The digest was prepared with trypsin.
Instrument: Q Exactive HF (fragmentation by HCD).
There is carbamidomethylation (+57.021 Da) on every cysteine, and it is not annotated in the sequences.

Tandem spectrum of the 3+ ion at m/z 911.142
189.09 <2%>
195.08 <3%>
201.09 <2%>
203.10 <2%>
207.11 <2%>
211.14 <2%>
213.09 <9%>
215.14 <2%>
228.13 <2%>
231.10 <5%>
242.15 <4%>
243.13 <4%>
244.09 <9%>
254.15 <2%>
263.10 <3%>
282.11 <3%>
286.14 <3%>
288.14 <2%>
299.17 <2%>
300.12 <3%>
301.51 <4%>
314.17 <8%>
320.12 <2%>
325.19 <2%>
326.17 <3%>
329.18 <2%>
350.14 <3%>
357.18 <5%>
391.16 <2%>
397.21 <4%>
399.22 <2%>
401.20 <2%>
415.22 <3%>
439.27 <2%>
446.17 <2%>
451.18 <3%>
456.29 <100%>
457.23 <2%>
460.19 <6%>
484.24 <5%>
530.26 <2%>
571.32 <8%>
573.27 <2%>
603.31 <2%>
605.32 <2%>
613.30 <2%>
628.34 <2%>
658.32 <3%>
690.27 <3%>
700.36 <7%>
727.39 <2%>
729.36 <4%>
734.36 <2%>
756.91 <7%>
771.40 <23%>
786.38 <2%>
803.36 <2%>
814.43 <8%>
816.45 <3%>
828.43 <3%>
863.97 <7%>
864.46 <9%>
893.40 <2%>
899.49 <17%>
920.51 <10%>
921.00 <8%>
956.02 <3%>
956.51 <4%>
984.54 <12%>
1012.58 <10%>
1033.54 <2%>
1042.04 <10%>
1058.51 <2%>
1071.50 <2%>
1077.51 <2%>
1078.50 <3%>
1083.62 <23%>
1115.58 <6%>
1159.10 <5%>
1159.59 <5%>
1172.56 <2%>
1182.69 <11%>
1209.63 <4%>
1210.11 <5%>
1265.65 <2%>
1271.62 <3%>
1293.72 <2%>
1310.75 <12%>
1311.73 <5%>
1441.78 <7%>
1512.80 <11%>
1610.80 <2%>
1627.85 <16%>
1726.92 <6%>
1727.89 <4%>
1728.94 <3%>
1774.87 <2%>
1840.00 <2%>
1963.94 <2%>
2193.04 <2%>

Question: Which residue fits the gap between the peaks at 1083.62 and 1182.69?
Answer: The difference is 99.07, which corresponds to valine (V), residue mass 99.07.

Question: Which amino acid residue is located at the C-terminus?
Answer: R, that is, arginine.

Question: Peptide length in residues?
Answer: It has 26 residues.

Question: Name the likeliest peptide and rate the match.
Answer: ALETSFDGALVDAMQVALKAEDPIAR
Probability: 99%

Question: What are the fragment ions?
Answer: int(TS) (189.09); int(AE) (201.09); int(ET-CO) (203.10); int(PI) (211.14); int(DP) (213.09); int(LE-CO) (215.14); int(QV) (228.13); int(ET) (231.10); int(GAL) (242.15); int(LE) (243.13); int(DGA) (244.09); int(FD) (263.10); int(VDA) (286.14); int(QVA) (299.17); b3 (314.17); int(FDG) (320.12); int(DPI) (326.17); int(KAE) (329.18); int(SFD) (350.14); int(DGAL) (357.18); int(FDGA) (391.16); b4-H2O (397.21); int(ALVD) (399.22); b4 (415.22); y4-NH3 (439.27); int(DAMQ) (446.17); int(TSFD) (451.18); y4 (456.29); b5-H2O (484.24); y5 (571.32); y6 (700.36); y14²⁺ (756.91); y7 (771.40); b8-H2O (803.36); y15²⁺ (814.43); y16²⁺ (863.97); y8 (899.49); y17²⁺ (920.51); y18²⁺ (956.02); y18²⁺+i (956.51); y19²⁺ (984.54); y9 (1012.58); y20-NH3²⁺ (1033.54); y20²⁺ (1042.04); y10 (1083.62); y21²⁺ (1115.58); y22²⁺ (1159.10); y11 (1182.69); y23²⁺ (1209.63); y24-NH3²⁺ (1265.65); y12-NH3 (1293.72); y12 (1310.75); y13 (1441.78); y14 (1512.80); y15-NH3 (1610.80); y15 (1627.85); y16 (1726.92); y17 (1840.00)

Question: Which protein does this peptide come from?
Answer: M20/M25/M40 family metallo-hydrolase (OGH68_07065, A0ABY6I5I4), residues 350 to 375.

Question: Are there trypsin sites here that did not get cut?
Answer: 1, after K19.

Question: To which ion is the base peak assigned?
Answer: m/z 456.29 = y4; the last 4 residues (PIAR), charge 1+.

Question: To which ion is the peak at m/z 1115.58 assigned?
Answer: The peak at m/z 1115.58 is the ion y21²⁺, which here means the last 21 residues (FDGALVDAMQVALKAEDPIAR), charge 2+.